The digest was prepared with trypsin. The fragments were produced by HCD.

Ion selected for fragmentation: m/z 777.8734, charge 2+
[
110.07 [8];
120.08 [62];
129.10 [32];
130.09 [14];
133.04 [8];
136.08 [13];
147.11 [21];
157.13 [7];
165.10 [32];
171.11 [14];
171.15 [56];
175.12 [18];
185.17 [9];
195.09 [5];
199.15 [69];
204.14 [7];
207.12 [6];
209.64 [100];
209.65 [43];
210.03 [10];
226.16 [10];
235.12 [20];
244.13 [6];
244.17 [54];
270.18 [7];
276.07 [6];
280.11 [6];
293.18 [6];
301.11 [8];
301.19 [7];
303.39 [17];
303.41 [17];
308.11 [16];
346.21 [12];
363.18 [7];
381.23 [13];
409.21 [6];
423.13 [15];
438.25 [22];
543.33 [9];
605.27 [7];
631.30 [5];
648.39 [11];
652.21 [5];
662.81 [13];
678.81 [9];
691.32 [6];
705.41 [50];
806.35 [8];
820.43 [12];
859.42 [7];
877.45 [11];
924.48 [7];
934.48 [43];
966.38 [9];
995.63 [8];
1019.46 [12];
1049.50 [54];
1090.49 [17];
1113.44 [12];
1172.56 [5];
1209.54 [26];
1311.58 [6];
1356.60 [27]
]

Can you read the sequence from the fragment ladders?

Converting the precursor at m/z 777.8734 (2+) to neutral mass gives 1553.732 Da.

From a start of water plus a proton (19.018), the y ions read from the C-terminal end:
y1 147.11: +128.09 = K
y2 244.17: +97.06 = P
y3 381.23: +137.06 = H
y4 438.25: +57.02 = G
y6 648.39: +210.14 = possibly L/I + P
y7 705.41: +57.02 = G
y8 820.43: +115.02 = D
y9 877.45: +57.02 = G
y10 934.48: +57.03 = G
y11 1049.50: +115.02 = D
y12 1209.54: +160.04 = C(+57.02)
y13 1356.60: +147.06 = F
From the final y ion to the full peptide (MH+): 198.14 = a mass that would fit V + V

The b series is read from the N-terminus and starts from a proton (1.007):
b2 199.15: +198.14 = a mass that would fit V + V
b3 346.21: +147.06 = F
b? 1311.58: +965.37 = a gap of unknown composition
Delta mass, final b ion to full peptide (MH+ minus water): 225.15 = possibly K + P

Together the steps give <gap 198.14>FC[Carbamidomethyl]DGGDG<gap 210.14>GHPK, with each open stretch written as its mass.

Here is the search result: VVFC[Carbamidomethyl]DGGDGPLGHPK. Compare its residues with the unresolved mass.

- VV: calculated 198.137, observed 198.14
- PL: calculated 210.137, observed 210.14
Whole peptide: calculated 1553.730 Da, measured 1553.732.

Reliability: 99%
Peaks accounted for: imm. H at 110.07, imm. F at 120.08, y(1)-H2O at 129.10, y(1)-NH3 at 130.09, imm. C(cam) at 133.04, y(1) at 147.11, int LG at 171.11, a(2) at 171.15, int GH at 195.09, b(2) at 199.15, int HP-CO at 207.12, y(2)-H2O at 226.16, int HP at 235.12, y(2) at 244.17, int C[Carbamidomethyl]D at 276.07, int FC[Carbamidomethyl]-CO at 280.11, int FC[Carbamidomethyl] at 308.11, b(3) at 346.21, y(3) at 381.23, int FC[Carbamidomethyl]D at 423.13, y(4) at 438.25, y(12) 2+ at 605.27, y(6) at 648.39, y(13) 2+ at 678.81, y(7) at 705.41, y(8) at 820.43, y(9) at 877.45, y(10) at 934.48, y(11) at 1049.50, y(12) at 1209.54, b(13) at 1311.58, y(13) at 1356.60